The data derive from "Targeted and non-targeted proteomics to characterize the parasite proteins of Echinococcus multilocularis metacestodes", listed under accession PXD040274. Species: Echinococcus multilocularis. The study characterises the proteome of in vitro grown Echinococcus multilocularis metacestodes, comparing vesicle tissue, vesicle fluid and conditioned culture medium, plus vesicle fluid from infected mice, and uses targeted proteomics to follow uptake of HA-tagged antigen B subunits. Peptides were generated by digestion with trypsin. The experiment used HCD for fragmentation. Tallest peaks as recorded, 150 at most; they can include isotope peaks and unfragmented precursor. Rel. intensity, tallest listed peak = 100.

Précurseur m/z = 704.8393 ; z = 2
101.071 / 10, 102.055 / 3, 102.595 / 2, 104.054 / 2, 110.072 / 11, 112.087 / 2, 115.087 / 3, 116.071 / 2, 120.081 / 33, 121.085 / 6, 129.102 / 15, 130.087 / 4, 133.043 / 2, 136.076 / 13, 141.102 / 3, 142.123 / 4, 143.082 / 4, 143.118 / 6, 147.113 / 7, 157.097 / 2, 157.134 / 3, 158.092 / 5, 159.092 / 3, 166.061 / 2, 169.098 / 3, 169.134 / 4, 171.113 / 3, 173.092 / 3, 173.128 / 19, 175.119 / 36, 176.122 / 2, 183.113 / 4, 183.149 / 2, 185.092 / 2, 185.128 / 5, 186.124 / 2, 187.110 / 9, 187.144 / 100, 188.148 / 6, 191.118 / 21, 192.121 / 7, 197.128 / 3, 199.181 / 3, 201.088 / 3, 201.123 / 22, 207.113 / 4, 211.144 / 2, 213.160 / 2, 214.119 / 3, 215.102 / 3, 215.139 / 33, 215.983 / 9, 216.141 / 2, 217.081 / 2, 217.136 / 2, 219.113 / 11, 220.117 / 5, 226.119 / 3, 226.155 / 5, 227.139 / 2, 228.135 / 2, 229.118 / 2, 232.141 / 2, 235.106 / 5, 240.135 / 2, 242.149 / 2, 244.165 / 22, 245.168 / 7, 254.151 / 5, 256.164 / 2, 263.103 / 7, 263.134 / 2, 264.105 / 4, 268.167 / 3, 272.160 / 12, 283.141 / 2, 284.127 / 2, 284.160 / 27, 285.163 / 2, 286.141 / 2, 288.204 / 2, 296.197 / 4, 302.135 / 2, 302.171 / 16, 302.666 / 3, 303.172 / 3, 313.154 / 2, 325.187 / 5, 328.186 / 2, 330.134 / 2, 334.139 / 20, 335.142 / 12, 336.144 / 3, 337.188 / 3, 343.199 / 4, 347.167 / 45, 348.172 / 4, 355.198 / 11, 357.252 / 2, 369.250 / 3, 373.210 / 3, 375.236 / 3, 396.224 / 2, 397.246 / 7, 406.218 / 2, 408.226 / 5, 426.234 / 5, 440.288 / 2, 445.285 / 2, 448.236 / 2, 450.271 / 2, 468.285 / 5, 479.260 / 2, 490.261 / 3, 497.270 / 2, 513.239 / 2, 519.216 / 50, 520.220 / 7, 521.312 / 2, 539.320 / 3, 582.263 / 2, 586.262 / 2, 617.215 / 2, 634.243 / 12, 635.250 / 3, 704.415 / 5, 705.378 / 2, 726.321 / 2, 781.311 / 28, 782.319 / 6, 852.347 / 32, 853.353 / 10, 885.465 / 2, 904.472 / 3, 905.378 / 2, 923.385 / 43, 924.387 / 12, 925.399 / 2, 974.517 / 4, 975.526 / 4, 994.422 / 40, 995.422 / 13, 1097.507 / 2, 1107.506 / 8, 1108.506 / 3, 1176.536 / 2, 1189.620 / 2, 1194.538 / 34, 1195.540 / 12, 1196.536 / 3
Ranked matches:
* TISLAAAFDGDGDR	secure
PTMs: none; Formula: C59H93N17O23; Theoretical neutral mass: 1407.6630 Da; Precursor mass error: +0.7 ppm; Intensity explained: 71%; Bond coverage: 10 of 13; From protein: phosphoglucomutase (alpha-D-glucose-1,6-bisphosphate-dependent) (EmuJ_000943900, A0A068YB15); Position in protein: 289-302; Organism: Echinococcus multilocularis; Order not fixed by the main ion series: T1-I2, G10-D11, G12-D13
Assignments:
  175.119 y1
  347.167 y3
  519.216 y5
  634.243 y6
  781.311 y7
  852.347 y8
  923.385 y9
  994.422 y10
  1107.506 y11
  1194.538 y12
  215.139 b2
  302.171 b3
  158.092 y1-NH3
  617.215 y6-NH3
  905.378 y9-H2O
  1176.536 y12-H2O
  197.128 b2-H2O
  284.160 b3-H2O
  397.246 b4-H2O
  468.285 b5-H2O
  539.320 b6-H2O
  187.144 a2
  115.087 int(AA-CO)
  143.082 int(AA)
  157.134 int(LA-CO)
  173.128 int(IS-CO)
  183.113 int(IS-H2O)
  185.128 int(LA)
  191.118 int(AF-CO)
  201.123 int(IS)
  214.119 int(AAA)
  219.113 int(AF)
  235.106 int(FD-CO)
  254.151 int(SLA-H2O)
  256.164 int(LAA)
  263.103 int(FD)
  272.160 int(SLA)
  334.139 int(AFD)
  343.199 int(SLAA)
  112.087 immonium R-NH3
  120.081 immonium F
  121.085 immonium F iso1
  176.122 y1 iso1
  188.148 a2 iso1
  192.121 int(AF-CO) iso1
  216.141 b2 iso1
  285.163 b3-H2O iso1
  303.172 b3 iso1
  348.172 y3 iso1
  520.220 y5 iso1
  635.250 y6 iso1
  782.319 y7 iso1
  853.353 y8 iso1
  924.387 y9 iso1
  995.422 y10 iso1
  1108.506 y11 iso1
  1195.540 y12 iso1
  1196.536 y12 iso2